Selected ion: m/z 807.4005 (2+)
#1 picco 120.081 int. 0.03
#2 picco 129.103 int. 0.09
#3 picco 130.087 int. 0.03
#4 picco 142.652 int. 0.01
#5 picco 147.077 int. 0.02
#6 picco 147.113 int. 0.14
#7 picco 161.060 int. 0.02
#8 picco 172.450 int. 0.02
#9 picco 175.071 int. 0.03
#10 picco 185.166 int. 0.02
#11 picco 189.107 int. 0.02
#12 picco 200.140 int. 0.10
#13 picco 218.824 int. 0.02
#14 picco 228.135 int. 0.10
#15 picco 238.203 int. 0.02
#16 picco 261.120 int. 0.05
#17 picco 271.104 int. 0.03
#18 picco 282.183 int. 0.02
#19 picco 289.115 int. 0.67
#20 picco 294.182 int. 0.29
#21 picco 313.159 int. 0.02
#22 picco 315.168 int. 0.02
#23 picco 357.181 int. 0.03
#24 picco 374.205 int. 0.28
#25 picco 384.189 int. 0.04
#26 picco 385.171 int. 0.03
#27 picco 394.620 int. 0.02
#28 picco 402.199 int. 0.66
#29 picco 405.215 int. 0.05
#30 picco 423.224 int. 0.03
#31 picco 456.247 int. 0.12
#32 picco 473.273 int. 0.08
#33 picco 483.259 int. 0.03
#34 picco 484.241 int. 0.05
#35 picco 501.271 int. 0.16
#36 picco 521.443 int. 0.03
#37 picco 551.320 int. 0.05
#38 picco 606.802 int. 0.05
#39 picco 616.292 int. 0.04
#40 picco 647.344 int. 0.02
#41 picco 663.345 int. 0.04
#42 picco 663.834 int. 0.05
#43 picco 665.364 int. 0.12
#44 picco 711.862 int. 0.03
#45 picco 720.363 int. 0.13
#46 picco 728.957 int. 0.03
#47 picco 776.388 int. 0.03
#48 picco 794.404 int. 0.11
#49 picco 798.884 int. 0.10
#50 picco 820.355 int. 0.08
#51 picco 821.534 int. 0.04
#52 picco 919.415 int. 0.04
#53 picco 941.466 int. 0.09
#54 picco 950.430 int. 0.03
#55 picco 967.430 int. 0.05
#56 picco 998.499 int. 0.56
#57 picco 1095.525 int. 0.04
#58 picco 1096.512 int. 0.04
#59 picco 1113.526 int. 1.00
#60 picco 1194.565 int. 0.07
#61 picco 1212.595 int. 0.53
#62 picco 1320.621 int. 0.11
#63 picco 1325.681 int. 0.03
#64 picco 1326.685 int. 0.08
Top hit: SSNLVDGFENKEFK
Confidence: 99%
Modifications: none; Chemical formula: C71H108N18O25; Calculated monoisotopic mass: 1612.7733 Da; Precursor mass error: +8.1 ppm; Bond coverage: 12 of 13; From protein: Protein FAM200C (FAM200C, Q8IZ13); Protein positions: 358-371; Observed mass: 1612.786 Da; Stretches of unproven order: none
Ions assigned:
ion	m/z
Imm-F	120.081
y1-H2O+	129.103
y1-NH3+	130.087
a2+	147.077
y1+	147.113
b2+	175.071
int NL-CO	200.140
int NL	228.135
a3+	261.120
b3-H2O+	271.104
b3+	289.115
y2+	294.182
int SNL	315.168
a4+	374.205
b4-H2O+	384.189
b4-NH3+	385.171
b4+	402.199
y3-H2O+	405.215
y3+	423.224
a5+	473.273
b5-H2O+	483.259
b5-NH3+	484.241
b5+	501.271
y4+	551.320
y10++	606.802
b6+	616.292
y11++	663.345
y5+	665.364
y12++	720.363
y6-H2O+	776.388
y6+	794.404
parent-NH3++	798.884
y7+	941.466
y8+	998.499
y9-H2O+	1095.525
y9-NH3+	1096.512
y9+	1113.526
y10+	1212.595
b12+	1320.621
y11+	1325.681

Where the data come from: The sample was obtained from Homo sapiens. Peptides were produced with trypsin as the protease. Precursors were fragmented using HCD.